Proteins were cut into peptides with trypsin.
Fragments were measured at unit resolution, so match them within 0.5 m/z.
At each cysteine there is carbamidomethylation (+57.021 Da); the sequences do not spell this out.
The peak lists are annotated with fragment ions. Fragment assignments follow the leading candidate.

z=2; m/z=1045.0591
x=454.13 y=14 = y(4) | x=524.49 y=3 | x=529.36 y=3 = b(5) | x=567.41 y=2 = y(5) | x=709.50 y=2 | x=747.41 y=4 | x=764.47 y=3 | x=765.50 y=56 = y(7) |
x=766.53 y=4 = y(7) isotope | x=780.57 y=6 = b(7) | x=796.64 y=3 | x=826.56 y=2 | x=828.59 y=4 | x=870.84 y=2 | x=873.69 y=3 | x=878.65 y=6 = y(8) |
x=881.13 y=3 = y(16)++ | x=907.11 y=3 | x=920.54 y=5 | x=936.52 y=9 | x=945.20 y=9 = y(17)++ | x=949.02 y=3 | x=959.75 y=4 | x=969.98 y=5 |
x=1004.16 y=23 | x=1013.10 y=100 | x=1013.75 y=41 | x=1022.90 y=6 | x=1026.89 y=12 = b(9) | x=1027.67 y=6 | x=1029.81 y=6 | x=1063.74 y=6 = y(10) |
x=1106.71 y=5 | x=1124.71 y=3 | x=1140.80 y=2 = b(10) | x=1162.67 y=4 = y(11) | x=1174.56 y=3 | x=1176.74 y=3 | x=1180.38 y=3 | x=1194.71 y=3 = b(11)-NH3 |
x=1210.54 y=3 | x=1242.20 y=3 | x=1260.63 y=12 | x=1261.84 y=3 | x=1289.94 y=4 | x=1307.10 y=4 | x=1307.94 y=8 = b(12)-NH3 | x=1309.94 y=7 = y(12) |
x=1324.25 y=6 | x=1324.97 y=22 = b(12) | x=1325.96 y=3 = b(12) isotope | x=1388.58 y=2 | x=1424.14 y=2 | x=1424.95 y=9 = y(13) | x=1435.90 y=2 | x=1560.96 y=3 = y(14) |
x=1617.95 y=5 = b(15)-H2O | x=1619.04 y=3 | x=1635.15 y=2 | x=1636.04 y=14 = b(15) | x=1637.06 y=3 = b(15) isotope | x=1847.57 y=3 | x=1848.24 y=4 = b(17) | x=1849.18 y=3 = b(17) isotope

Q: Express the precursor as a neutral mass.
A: Taking the proton mass 1.00728 off the m/z and then multiplying by 2 gives 2088.104 Da.

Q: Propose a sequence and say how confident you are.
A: TVQEAK(+8)DFVNALPTLPDSK(+8) (99%)

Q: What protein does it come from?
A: Triosephosphate isomerase (tpiA, A6QF83), residues 15 to 33.